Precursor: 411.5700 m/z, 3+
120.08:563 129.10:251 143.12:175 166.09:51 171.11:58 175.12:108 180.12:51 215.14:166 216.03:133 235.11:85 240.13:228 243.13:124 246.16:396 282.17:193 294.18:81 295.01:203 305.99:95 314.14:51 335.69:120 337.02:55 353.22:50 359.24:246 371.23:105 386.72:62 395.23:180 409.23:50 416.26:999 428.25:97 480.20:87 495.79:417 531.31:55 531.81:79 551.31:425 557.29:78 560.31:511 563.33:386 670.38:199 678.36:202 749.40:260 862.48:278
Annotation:
- y1, 175.12
- y2, 246.16
- y3, 359.24
- y3 2+, 180.12
- y4, 416.26
- y5, 563.33
- y5 2+, 282.17
- y6, 678.36
- y7, 749.40
- y8, 862.48
- y9 2+, 495.79
- b2, 243.13
- b3, 371.23
- b6, 670.38
- b6 2+, 335.69
- b7 2+, 409.23
- b3-H2O, 353.22
- a2, 215.14
- internal GL-CO, 143.12
- internal GL, 171.11
- internal KLAD, 428.25
- imm(F), 120.08
Call: Q[+0.9840]IKLADFGLAR (0.90) or Q[+0.9840]LKIADFGLAR (0.10)
Modified residues: deamidation on Q1 | Formula: C56H93N15O16 | Calculated monoisotopic mass: 1231.6925 Da | Residues the ladder does not order: Q1-I2

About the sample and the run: organism=Homo sapiens. Ions fragmented via HCD.